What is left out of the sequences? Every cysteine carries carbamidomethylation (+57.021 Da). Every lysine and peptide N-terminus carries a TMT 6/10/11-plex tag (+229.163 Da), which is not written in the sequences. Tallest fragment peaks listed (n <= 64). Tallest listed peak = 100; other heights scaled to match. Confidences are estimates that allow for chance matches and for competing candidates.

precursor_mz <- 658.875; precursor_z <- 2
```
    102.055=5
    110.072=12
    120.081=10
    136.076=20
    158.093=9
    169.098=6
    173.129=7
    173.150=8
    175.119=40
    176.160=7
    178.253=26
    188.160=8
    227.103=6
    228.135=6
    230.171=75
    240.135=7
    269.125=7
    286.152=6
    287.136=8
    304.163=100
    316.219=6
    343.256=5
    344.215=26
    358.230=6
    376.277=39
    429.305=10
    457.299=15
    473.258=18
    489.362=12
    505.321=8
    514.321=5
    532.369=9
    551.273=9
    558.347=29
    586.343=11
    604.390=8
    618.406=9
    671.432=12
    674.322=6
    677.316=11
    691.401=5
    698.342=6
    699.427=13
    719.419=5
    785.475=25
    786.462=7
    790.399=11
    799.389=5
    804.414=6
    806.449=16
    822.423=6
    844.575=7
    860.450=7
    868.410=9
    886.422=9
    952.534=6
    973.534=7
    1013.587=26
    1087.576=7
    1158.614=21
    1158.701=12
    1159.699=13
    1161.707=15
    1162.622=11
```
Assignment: NLTLNLDER (99%)
Molecular formula: C53[13C]4H98N15[15N]O19; Theoretical neutral mass: 1315.7299 Da; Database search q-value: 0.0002; Source protein: GP21 protein (Dhaf_4387, B8FVJ0); Residues: 137-145; Organism: Desulfitobacterium hafniense; Precursor neutral mass: 1315.735 Da
Annotation: y1+ (175.119) | y2+ (304.163) | y7+ (860.450) | y8+ (973.534) | b1+ (344.215) | b2+ (457.299) | b3+ (558.347) | b4+ (671.432) | b5+ (785.475) | b7+ (1013.587) | y1-NH3+ (158.093) | y2-H2O+ (286.152) | y2-NH3+ (287.136) | a1+ (316.219) | a2+ (429.305) | immonium E (102.055) | intact tag (230.171)

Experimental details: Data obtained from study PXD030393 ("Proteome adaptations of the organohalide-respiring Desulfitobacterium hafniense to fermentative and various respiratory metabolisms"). Sample from Desulfitobacterium hafniense DCB-2. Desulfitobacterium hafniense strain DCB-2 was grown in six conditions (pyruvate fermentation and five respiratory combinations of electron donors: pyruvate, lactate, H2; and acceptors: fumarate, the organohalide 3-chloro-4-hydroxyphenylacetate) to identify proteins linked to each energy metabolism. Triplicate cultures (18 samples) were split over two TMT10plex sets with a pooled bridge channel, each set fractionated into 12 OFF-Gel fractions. The sample: strain: DCB-2; material: cells; extract: OFF-Gel peptide fraction; fraction: 02. Protein digestion was performed with trypsin. Spectra were recorded on Orbitrap Fusion Lumos using HCD fragmentation.